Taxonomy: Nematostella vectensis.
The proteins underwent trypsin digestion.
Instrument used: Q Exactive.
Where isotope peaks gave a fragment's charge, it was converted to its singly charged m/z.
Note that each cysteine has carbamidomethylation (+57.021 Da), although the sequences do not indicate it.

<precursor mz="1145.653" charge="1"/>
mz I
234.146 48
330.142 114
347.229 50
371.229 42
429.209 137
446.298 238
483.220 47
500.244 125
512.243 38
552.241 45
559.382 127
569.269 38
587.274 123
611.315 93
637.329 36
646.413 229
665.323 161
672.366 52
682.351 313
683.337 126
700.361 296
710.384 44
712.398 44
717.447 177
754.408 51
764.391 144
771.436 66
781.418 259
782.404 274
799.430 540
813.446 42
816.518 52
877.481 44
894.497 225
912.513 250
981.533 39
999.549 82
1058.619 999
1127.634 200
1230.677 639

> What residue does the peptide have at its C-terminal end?
Lysine, i.e. K.

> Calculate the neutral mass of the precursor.
1144.646 Da. Working: subtract the proton mass 1.00728 from the m/z, then multiply by 1.

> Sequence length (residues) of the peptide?
Number of residues: 11.

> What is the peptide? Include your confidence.
SNQVASLVISK
Estimated probability: 99%

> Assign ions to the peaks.
234.15 y2 +SK | 347.23 y3 +I | 446.30 y4 +V | 559.38 y5 +L | 646.41 y6 +S | 717.45 y7 +A | 816.52 y8 +V | 1058.62 y10 +NQ | 330.14 b3 +SNQ | 429.21 b4 +V | 500.24 b5 +A | 587.27 b6 +S | 700.36 b7 +L | 799.43 b8 +V | 912.51 b9 +I | 999.55 b10 +S | 483.22 b5-NH3 | 569.27 b6-H2O | 682.35 b7-H2O | 683.34 b7-NH3 | 781.42 b8-H2O | 782.40 b8-NH3 | 894.50 b9-H2O | 981.53 b10-H2O | 672.37 a7 | 771.44 a8 | 1127.63 precursor-H2O | 371.23 int(VASL)

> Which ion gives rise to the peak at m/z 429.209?
m/z 429.209 corresponds to b4, i.e. the first 4 residues (SNQV), charge 1+.